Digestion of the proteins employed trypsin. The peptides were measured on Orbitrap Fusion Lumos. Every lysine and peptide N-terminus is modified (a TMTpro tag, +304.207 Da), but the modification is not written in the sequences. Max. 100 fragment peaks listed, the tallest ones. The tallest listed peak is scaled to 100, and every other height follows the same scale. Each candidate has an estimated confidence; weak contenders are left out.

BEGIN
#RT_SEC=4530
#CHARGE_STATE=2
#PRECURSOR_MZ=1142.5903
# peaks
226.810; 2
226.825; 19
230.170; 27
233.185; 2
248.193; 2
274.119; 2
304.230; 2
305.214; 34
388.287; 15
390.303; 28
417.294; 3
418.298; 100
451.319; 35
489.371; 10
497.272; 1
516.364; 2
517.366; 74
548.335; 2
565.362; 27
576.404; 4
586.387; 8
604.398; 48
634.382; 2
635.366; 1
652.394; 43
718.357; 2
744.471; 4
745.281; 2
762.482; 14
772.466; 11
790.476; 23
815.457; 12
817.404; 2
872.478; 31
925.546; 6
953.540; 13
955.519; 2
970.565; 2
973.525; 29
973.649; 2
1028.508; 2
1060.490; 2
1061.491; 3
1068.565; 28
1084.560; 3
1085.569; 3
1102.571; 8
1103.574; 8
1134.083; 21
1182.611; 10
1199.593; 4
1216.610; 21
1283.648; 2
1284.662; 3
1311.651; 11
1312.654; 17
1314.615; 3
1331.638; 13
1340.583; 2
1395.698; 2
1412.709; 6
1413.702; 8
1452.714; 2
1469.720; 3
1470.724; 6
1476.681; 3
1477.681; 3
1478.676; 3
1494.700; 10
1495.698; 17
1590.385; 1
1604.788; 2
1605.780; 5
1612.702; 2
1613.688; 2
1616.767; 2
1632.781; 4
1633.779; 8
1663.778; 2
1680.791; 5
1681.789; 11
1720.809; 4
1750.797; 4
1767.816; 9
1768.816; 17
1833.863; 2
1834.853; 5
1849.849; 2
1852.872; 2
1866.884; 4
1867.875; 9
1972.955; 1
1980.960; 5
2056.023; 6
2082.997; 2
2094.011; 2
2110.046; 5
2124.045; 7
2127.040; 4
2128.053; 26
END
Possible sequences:
- LVSWYDNETGYSNK, 99%
Elemental formula: C91[13C]14H156N20[15N]4O32; Precursor error: -0.4 ppm; Explained intensity: 80%; Backbone bonds with an ion: 13 of 13; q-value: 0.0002; Order not shown by the fragments: none
What each peak is:
274.119: int SW
305.214: cleaved tag
390.303: a1
418.298: b1
451.319: y1
489.371: a2
517.366: b2
548.335: y2-NH3
565.362: y2
576.404: a3
586.387: b3-H2O
604.398: b3
634.382: y3-H2O
635.366: y3-NH3
652.394: y3
762.482: a4
772.466: b4-H2O
790.476: b4
815.457: y4
872.478: y5
925.546: a5
953.540: b5
955.519: y6-H2O
973.525: y6
1068.565: b6
1084.560: y7-H2O
1085.569: y7-H2O isotope
1102.571: y7
1103.574: y7 isotope
1134.083: prec-NH3++
1182.611: b7
1199.593: y8-NH3
1216.610: y8
1311.651: b8
1312.654: b8 isotope
1314.615: y9-NH3
1331.638: y9
1412.709: b9
1413.702: b9 isotope
1469.720: b10
1476.681: y10-H2O
1477.681: y10-NH3
1478.676: y10-NH3 isotope
1494.700: y10
1495.698: y10 isotope
1604.788: a11
1632.781: b11
1633.779: b11 isotope
1680.791: y11
1750.797: y12-NH3
1767.816: y12
1768.816: y12 isotope
1833.863: b13
1849.849: y13-NH3
1866.884: y13
1867.875: y13 isotope